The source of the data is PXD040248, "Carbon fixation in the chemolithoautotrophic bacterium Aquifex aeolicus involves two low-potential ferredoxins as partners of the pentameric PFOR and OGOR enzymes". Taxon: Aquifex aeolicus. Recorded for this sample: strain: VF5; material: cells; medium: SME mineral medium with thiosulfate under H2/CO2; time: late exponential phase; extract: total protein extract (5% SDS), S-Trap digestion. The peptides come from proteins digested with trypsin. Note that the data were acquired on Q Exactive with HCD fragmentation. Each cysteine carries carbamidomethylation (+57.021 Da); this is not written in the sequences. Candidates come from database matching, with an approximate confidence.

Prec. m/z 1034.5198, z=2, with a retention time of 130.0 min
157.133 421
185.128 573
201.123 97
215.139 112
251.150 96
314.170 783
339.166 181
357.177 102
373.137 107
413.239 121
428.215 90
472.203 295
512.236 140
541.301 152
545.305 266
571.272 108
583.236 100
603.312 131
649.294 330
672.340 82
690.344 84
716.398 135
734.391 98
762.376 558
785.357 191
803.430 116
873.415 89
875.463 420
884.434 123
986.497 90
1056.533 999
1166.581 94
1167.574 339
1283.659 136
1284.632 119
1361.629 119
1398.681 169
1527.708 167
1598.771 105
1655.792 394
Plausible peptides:
1) AIEVGAEDVQPGEEVHIIY, probability 0.99
Mods: none
Theoretical neutral mass: 2067.0161 Da
Share of listed intensity explained: 69%
Bond coverage: 11 of 18
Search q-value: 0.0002
Species: Aquifex aeolicus
Precursor neutral mass: 2067.025 Da
Interpreted peaks: 157.13 a2; 185.13 b2; 251.15 int(HI); 314.17 b3; 357.18 int(EVGA); 373.14 int(GAED); 413.24 b4; 472.20 int(EDVQ); 512.24 int(PGEEV); 541.30 b6; 545.31 y4; 649.29 int(PGEEVH); 785.36 b8; 884.43 b9; 1056.53 y9; 1166.58 b12; 1167.57 y10-NH3; 1283.66 y11; 1398.68 y12; 1527.71 y13; 1598.77 y14; 1655.79 y15